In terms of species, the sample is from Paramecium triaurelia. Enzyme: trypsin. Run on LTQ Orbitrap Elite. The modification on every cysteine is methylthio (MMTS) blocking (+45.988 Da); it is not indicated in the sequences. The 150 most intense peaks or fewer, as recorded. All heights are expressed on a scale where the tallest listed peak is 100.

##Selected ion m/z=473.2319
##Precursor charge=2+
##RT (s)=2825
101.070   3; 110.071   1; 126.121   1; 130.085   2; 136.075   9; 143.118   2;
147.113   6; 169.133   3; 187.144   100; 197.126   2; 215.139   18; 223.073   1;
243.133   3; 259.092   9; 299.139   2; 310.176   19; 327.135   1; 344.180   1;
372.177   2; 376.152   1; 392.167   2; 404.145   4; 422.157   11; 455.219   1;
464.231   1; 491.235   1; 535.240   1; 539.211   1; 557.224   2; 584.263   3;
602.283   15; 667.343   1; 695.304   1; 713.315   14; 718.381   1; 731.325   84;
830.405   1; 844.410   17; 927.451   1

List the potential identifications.
TLEEYYK, 0.99

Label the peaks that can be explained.
187.144 -> a(2), 731.325 -> y(5), 310.176 -> y(2), 215.139 -> b(2), 844.410 -> y(6), 602.283 -> y(4), 713.315 -> y(5)-H2O, 422.157 -> internal-EEY, 136.075 -> imm. Y, 259.092 -> internal-EE, 147.113 -> y(1), 404.145 -> internal-EEY-H2O, 243.133 -> internal-LE, 299.139 -> internal-YY-CO, 130.085 -> y(1)-NH3, 372.177 -> internal-LEE, 197.126 -> b(2)-H2O, 464.231 -> parent-H2O^2, 344.180 -> b(3), 535.240 -> internal-LEEY, 327.135 -> internal-YY

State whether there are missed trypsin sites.
Zero.